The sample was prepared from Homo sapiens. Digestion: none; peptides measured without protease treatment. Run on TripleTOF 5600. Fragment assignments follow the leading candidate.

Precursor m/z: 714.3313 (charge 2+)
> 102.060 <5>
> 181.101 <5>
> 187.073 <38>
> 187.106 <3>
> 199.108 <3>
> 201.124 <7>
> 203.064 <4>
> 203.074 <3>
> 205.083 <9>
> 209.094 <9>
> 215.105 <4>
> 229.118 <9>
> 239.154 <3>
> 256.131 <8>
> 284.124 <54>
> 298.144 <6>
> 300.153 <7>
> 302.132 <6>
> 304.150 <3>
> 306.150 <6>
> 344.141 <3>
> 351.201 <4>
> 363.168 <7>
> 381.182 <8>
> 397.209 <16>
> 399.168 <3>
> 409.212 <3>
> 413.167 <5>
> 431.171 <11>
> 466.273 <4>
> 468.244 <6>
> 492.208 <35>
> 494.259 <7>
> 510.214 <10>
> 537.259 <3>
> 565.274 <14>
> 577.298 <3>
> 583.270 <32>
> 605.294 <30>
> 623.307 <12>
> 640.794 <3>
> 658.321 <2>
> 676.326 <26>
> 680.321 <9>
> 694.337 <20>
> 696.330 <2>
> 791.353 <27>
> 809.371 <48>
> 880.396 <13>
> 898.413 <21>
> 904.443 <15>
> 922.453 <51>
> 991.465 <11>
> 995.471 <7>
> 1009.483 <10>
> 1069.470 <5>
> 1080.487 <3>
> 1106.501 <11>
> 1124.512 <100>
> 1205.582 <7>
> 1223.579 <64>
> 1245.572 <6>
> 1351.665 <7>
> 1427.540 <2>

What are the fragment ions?
205.083 = y2 | 304.150 = y3 | 381.182 = b4 | 510.214 = b5 | 623.307 = b6 | 694.337 = b7 | 809.371 = b8 | 922.453 = b9 | 1009.483 = b10 | 1124.512 = b11 | 1223.579 = b12 | 187.073 = y2-18 | 209.094 = b2-18 | 306.150 = b3-18 | 363.168 = b4-18 | 492.208 = b5-18 | 605.294 = b6-18 | 676.326 = b7-18 | 791.353 = b8-18 | 904.443 = b9-18 | 991.465 = b10-18 | 1106.501 = b11-18 | 1205.582 = b12-18 | 199.108 = a2 | 201.124 = int IS | 229.118 = int DI | 284.124 = int PGE | 302.132 = int SDV | 397.209 = int PGEL | 468.244 = int PGELA | 494.259 = int PPGEL | 583.270 = int PGELAD

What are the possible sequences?
#1 EPPGELADISDVEG, probability 0.99

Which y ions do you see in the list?
y2 and y3.

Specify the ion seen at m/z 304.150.
That's y3 at m/z 304.150, in other words the last 3 residues (VEG), charge 1+.

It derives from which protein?
UV excision repair protein RAD23 homolog A (RAD23A, P54725), residues 286 to 299.